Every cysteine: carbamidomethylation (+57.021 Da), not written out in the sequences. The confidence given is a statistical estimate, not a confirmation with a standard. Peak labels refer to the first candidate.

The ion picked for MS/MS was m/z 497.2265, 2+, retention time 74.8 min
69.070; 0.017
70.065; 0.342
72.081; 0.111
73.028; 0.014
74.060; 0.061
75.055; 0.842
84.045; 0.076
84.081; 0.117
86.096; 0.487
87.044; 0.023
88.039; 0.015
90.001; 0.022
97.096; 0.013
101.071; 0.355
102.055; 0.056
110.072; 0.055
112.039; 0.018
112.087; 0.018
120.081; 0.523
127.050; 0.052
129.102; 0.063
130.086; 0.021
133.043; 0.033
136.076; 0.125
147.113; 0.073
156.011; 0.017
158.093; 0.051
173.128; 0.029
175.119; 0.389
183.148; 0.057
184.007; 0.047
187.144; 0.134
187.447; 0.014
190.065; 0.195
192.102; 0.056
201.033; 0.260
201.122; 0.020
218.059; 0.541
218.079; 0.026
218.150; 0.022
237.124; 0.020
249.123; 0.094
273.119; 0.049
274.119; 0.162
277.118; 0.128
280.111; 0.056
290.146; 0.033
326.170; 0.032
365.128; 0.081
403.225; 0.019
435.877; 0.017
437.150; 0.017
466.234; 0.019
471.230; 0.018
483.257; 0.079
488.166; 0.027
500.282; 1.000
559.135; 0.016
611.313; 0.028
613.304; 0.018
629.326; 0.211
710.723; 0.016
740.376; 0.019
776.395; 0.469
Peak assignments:
  175.119 y1
  290.146 y2
  500.282 y4
  629.326 y5
  776.395 y6
  218.059 b2
  365.128 b3
  158.093 y1-NH3
  273.119 y2-NH3
  483.257 y4-NH3
  611.313 y5-H2O
  190.065 a2
  249.123 internal-FE-CO
  277.118 internal-FE
  326.170 internal-PID
  437.150 internal-CFE
  70.065 Imm-P
  84.045 Imm-E-H2O
  86.096 Imm-L/I
  88.039 Imm-D
  102.055 Imm-E
  112.087 Imm-R-NH3
  120.081 Imm-F
  133.043 Imm-C(cam)
Suggested sequence: GCFEPIDR
Confidence: 0.99
Mods: only the fixed ones; Cleavages seen: 5 of 7; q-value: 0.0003; Residues whose order the peaks leave open: G1-C2, P5-I6

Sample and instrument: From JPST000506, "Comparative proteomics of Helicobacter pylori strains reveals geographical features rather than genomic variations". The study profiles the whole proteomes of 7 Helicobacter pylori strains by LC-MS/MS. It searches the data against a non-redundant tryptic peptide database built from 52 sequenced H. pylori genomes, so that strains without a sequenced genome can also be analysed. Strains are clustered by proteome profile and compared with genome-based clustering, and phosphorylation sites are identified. Sample details: organism: Helicobacter pylori. Proteins were subjected to digestion with trypsin.